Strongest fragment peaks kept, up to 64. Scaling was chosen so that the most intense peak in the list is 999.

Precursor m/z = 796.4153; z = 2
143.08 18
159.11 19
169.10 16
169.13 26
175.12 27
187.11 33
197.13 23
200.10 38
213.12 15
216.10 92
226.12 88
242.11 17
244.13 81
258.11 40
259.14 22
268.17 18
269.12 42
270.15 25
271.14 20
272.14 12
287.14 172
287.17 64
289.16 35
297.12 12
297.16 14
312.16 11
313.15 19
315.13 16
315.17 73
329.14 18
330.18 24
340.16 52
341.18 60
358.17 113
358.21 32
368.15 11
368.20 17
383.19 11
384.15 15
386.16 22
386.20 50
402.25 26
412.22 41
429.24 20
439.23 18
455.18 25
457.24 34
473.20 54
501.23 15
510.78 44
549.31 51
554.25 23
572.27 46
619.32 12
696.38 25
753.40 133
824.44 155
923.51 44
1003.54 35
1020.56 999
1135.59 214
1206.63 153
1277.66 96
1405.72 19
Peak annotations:
175.12  y(1)+ +R
289.16  y(2)+ +N
402.25  y(3)+ +I
549.31  y(4)+ +F
696.38  y(5)+ +F
753.40  y(6)+ +G
824.44  y(7)+ +A
923.51  y(8)+ +V
1020.56  y(9)+ +P
510.78  y(9)++
1135.59  y(10)+ +D
1206.63  y(11)+ +A
1277.66  y(12)+ +A
1405.72  y(14)+ +GA
187.11  b(2)+ +VS
244.13  b(3)+ +G
315.17  b(4)+ +A
386.20  b(5)+ +A
457.24  b(6)+ +A
572.27  b(7)+ +D
272.14  y(2)-NH3+
1003.54  y(9)-NH3+
169.10  b(2)-H2O+
226.12  b(3)-H2O+
297.16  b(4)-H2O+
439.23  b(6)-H2O+
554.25  b(7)-H2O+
159.11  a(2)+
287.17  a(4)+
358.21  a(5)+
429.24  a(6)+
143.08  int(AA)
169.13  int(PV-CO)
197.13  int(PV)
200.10  int(GAA)
216.10  int(SGA)
258.11  int(AAD)
268.17  int(PVA)
271.14  int(GAAA)
287.14  int(SGAA)
312.16  int(DPV)
329.14  int(AAAD)
383.19  int(ADPV)
619.32  int(PVAGFF)
Proposed peptide: VSGAAADPVAGFFINR, 99%
Calculated monoisotopic mass: 1590.8154 Da; Backbone bonds with an ion: 14 of 15; Precursor neutral mass: 1590.816 Da; Order not fixed by the main ion series: V1-S2

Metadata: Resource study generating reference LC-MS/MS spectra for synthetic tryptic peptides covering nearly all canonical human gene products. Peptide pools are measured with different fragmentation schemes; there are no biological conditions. Recorded for this sample: run type: standard. Fragmentation used: HCD. No biological sample was used; the peptides were synthesised.